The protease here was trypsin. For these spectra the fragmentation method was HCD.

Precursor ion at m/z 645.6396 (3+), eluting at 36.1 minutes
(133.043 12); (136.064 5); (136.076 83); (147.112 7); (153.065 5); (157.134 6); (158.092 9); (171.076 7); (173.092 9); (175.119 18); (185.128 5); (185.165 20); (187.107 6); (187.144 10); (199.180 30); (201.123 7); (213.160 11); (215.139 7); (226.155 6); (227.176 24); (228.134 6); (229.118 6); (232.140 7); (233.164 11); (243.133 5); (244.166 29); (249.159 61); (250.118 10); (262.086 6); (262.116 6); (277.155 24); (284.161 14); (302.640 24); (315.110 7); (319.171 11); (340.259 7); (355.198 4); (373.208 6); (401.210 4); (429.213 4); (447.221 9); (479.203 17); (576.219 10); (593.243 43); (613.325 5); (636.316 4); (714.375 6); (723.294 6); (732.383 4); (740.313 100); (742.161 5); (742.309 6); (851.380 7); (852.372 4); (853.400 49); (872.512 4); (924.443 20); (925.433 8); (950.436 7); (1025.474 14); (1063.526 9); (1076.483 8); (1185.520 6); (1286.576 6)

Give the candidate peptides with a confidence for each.
YLSTIATC(+57.02)TAIFNC(+57.02)SGR
Reliability: 0.99

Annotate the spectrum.
175.119 y1; 232.140 y2; 319.171 y3; 479.203 y4; 593.243 y5; 740.313 y6; 853.400 y7; 924.443 y8; 1025.474 y9; 1185.520 y10; 1286.576 y11; 277.155 b2; 158.092 y1-17; 576.219 y5-17; 723.294 y6-17; 447.221 b4-18; 732.383 b7-18; 249.159 a2; 157.134 int IA-28; 173.092 int AT; 185.128 int IA; 187.144 int TI-28; 201.123 int LS; 215.139 int TI; 262.086 int TC(+57.02); 262.116 int FN; 373.208 int STIA; 133.043 immonium C(cam); 136.076 immonium Y

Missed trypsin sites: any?
None present.